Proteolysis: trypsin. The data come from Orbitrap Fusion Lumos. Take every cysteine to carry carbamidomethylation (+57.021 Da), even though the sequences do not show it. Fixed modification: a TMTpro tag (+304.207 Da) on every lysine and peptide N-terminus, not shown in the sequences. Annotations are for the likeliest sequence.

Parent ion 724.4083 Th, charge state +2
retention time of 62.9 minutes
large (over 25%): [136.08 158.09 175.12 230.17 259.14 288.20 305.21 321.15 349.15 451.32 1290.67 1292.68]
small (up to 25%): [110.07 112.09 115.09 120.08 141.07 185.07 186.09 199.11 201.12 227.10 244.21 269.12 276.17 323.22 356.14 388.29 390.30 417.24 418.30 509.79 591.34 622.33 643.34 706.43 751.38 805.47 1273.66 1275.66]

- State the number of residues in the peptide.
  Residues: 10.

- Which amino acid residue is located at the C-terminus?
  R = arginine.

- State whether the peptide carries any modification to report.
  No, nothing to report.

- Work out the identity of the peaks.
  175.12,y1+
288.20,y2+
417.24,y3+
643.34,y5+
591.34,b3+
805.47,b5+
158.09,y1-NH3+
356.14,int. PEE
112.09,R-NH3 immonium
305.21,whole tag

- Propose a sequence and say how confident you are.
  GTQLTPEELR
Estimated confidence: 99%

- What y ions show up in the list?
  y1, y2, y3 and y5.

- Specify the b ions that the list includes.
  b3 and b5.